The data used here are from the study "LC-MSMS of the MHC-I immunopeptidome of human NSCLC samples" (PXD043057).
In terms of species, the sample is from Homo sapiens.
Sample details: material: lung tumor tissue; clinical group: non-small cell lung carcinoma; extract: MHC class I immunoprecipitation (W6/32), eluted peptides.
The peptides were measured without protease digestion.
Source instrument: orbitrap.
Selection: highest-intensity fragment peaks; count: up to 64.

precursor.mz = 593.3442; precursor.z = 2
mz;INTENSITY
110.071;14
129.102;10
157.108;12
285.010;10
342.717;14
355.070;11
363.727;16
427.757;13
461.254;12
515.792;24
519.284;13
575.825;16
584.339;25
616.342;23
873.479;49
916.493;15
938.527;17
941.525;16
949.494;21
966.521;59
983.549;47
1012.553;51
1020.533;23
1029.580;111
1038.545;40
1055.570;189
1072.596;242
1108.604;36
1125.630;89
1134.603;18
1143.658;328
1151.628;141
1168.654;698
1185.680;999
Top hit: RRKERQEAL, 0.90
Mods: none
Precursor mass error: +0.0 ppm
Intensity explained: 41%
Bond coverage: 6 of 8
Taxon: Homo sapiens
Neutral mass: 1184.674 Da
Order taken from the database: K3-E4, A8-L9
Fragment ions: 363.727 is b5^2, 427.757 is b6^2, 519.284 is b8-NH3^2, 584.339 is precursor-H2O^2, 616.342 is y5, 873.479 is y7, 966.521 is b7-NH3, 983.549 is b7, 1012.553 is y8-NH3, 1029.580 is y8, 1185.680 is precursor